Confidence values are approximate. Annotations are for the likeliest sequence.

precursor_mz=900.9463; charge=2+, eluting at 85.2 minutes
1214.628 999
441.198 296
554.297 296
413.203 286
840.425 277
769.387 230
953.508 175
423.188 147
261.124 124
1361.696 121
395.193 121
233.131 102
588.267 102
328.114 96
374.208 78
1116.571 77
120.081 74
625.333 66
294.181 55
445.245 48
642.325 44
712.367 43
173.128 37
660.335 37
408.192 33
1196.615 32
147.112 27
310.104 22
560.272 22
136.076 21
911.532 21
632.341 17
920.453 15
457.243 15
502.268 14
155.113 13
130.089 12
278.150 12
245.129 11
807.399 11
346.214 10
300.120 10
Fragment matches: 120.081 = immonium F; 136.076 = immonium Y; 147.112 = y(1); 233.131 = internal PY-CO; 245.129 = internal FP; 261.124 = internal PY; 294.181 = y(2); 300.120 = a(3); 310.104 = b(3)-H2O; 328.114 = b(3); 374.208 = internal PYL; 408.192 = internal FPY; 413.203 = a(4); 423.188 = b(4)-H2O; 441.198 = b(4); 445.245 = internal SLFP; 457.243 = y(3); 502.268 = internal PYLAG; 554.297 = y(4); 560.272 = a(5); 588.267 = b(5); 625.333 = y(5); 712.367 = y(6); 769.387 = y(7); 840.425 = y(8); 953.508 = y(9); 1116.571 = y(10)
Best match: (-17.03)-QESLFPYLAGSAPYFK (99%)
Molecular formula: C88H121N17O24
Calculated mass: 1799.8770 Da
Bond coverage: 13 of 15
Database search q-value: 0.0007
Precursor neutral mass: 1799.878 Da
Order not shown by the fragments: Q1-S3

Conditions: Enzymatic digestion was performed using trypsin.